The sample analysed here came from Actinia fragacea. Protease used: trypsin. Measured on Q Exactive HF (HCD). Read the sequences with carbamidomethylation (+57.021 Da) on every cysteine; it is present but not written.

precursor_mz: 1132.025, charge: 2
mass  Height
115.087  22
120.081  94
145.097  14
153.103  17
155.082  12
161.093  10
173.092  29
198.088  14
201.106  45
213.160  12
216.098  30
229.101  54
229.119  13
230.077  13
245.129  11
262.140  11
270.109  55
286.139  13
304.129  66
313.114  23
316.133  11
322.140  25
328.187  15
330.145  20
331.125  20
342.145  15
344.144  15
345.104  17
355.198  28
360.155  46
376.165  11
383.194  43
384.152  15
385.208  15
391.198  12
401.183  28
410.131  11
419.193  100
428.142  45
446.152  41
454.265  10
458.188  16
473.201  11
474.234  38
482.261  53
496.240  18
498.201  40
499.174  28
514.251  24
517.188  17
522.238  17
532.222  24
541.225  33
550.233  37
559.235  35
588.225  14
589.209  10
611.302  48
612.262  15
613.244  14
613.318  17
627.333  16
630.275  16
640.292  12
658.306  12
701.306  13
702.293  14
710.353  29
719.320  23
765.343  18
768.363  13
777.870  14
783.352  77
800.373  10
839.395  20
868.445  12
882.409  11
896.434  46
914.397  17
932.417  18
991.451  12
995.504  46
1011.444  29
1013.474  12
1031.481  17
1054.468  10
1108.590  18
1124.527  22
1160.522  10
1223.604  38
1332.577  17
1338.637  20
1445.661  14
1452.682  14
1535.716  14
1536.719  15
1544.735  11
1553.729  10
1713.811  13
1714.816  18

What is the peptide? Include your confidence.
1. SSFPMPGDIVEGDIVLDDNTAA - confident, 99%

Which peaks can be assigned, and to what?
161.093 -> y2 | 262.140 -> y3 | 719.320 -> y7 | 1713.811 -> y17 | 322.140 -> b3 | 419.193 -> b4 | 550.233 -> b5 | 932.417 -> b9 | 1031.481 -> b10 | 1160.522 -> b11 | 1332.577 -> b13 | 1445.661 -> b14 | 1544.735 -> b15 | 473.201 -> y5-H2O | 588.225 -> y6-H2O | 589.209 -> y6-NH3 | 701.306 -> y7-H2O | 702.293 -> y7-NH3 | 800.373 -> y8-H2O | 304.129 -> b3-H2O | 401.183 -> b4-H2O | 532.222 -> b5-H2O | 1013.474 -> b10-H2O | 391.198 -> a4 | 522.238 -> a5 | 270.109 -> internal-PGD | 286.139 -> internal-GDI | 313.114 -> internal-DNT-H2O | 328.187 -> internal-DIV | 331.125 -> internal-DNT | 344.144 -> internal-LDD | 345.104 -> internal-DDN | 383.194 -> internal-PGDI | 385.208 -> internal-GDIV | 446.152 -> internal-DDNT | 458.188 -> internal-LDDN | 482.261 -> internal-PGDIV | 498.201 -> internal-PMPGD | 611.302 -> internal-PGDIVE | 120.081 -> imm. F | 1714.816 -> y17 M+1